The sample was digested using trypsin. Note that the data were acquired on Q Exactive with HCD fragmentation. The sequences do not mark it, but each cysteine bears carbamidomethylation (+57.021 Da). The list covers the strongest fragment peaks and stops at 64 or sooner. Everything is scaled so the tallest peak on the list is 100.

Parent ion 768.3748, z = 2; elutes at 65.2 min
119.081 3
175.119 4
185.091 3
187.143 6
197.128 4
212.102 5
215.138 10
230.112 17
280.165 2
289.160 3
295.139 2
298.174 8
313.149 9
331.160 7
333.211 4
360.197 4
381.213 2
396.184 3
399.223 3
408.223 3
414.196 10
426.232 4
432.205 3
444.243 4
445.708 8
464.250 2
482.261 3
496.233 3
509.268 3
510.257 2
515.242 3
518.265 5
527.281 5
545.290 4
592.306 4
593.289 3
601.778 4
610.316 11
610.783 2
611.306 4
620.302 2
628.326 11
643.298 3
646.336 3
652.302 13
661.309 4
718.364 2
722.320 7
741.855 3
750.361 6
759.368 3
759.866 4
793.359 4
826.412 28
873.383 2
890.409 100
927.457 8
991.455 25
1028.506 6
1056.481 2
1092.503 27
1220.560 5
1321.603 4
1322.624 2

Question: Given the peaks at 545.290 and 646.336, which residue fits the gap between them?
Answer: Observed 101.046, residue mass 101.048, matched to threonine (T).

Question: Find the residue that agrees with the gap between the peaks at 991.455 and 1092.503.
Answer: The residue mass of threonine (T) is 101.048, which matches the gap of 101.048.

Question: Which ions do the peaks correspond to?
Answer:
175.119: y1
187.143: a2
197.128: b2-H2O
212.102: int(TQ-H2O)
215.138: b2
230.112: int(TQ)
289.160: y2
298.174: b3-H2O
313.149: int(TTQ-H2O)
331.160: int(TTQ)
360.197: y3
426.232: b4-H2O
432.205: int(TTQT)
444.243: b4
445.708: y9++
496.233: y10++
518.265: y5
527.281: b5-H2O
545.290: b5
601.778: y12-H2O++
610.783: y12++
628.326: b6-H2O
646.336: b6
652.302: y13-H2O++
661.309: y13++
722.320: y7
759.368: parent-H2O++
759.866: parent-NH3++
793.359: y8
826.412: y9-CH4SO
873.383: y9-NH3
890.409: y9
927.457: y10-CH4SO
991.455: y10
1028.506: y11-CH4SO
1092.503: y11
1220.560: y12
1321.603: y13

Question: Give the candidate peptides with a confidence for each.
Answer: LTTQTTPAGM[Oxidation]SAANR
Conf.: high

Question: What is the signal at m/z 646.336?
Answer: mz=646.336; ion=b6; description=the first 6 residues (LTTQTT), charge 1+